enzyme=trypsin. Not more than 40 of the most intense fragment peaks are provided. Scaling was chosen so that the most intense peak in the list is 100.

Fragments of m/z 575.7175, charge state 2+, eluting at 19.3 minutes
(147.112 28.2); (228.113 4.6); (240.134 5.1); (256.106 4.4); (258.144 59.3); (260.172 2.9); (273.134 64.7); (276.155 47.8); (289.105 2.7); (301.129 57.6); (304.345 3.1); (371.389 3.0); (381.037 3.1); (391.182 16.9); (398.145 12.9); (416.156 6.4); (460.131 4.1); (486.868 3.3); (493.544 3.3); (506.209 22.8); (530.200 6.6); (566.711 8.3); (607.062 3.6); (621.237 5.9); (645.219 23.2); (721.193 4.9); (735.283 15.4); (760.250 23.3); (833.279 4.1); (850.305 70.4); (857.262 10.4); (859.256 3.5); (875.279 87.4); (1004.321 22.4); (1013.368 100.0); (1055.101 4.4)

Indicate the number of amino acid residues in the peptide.
Length: 9 residues.

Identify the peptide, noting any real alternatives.
HYDNDDDEK (confidence 99%)

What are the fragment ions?
147.112 -> y1, 258.144 -> y2-H2O, 273.134 -> a2, 276.155 -> y2, 301.129 -> b2, 391.182 -> y3, 398.145 -> b3-H2O, 416.156 -> b3, 460.131 -> int DNDD, 506.209 -> y4, 530.200 -> b4, 566.711 -> precursor-H2O++, 621.237 -> y5, 735.283 -> y6, 760.250 -> b6, 833.279 -> y7-NH3, 850.305 -> y7, 857.262 -> b7-H2O, 875.279 -> b7, 1004.321 -> b8, 1013.368 -> y8

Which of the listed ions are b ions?
b2, b3, b4, b6, b7 and b8.

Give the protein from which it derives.
Uncharacterized protein (AXX17_At3g31880, A0A178VBF3), residues 279 to 287 (shared; other genes: 3).

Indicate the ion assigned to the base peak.
m/z 1013.368: y8, the last 8 residues (YDNDDDEK), charge 1+.